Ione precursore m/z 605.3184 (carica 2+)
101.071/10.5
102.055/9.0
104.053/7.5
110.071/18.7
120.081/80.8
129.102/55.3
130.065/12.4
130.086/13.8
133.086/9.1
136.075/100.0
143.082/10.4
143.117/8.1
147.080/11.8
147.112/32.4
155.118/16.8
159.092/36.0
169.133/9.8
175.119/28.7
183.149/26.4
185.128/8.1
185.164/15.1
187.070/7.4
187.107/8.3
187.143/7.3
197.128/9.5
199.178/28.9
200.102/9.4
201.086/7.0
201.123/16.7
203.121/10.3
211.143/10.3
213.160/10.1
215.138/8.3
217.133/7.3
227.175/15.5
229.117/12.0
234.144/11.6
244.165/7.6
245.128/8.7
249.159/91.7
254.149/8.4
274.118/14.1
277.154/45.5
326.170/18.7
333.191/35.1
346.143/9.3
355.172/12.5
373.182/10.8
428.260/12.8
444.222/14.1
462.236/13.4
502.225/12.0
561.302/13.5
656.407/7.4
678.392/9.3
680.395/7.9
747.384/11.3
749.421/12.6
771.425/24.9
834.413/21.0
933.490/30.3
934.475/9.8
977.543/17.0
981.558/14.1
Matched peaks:
| m/z | ion |
|---|---|
| 136.075 | imm. Y |
| 249.159 | a2 |
| 129.102 | y1-H2O |
| 277.154 | b2 |
| 159.092 | imm. W |
| 333.191 | y2 |
| 147.112 | y1 |
| 933.490 | y7 |
| 834.413 | y6 |
| 444.222 | y3-H2O |
| 130.086 | y1-NH3 |
| 561.302 | y4 |
| 462.236 | y3 |
| 502.225 | int(SWVE) |
| 747.384 | y5 |
| 102.055 | imm. E |
Best match: LYVSWVEWK, 0.99
PTMs: none; Calculated mass: 1208.6230 Da; Mass error: -0.6 ppm; Organism: Mus musculus

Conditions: The biological source of the sample is Mus musculus. The sample: material: primary hepatocytes; genotype: overexpression of human CHCHD2 (adenovirus); extract: co-immunoprecipitation eluate. enzyme=trypsin. Recorded on Q Exactive HF.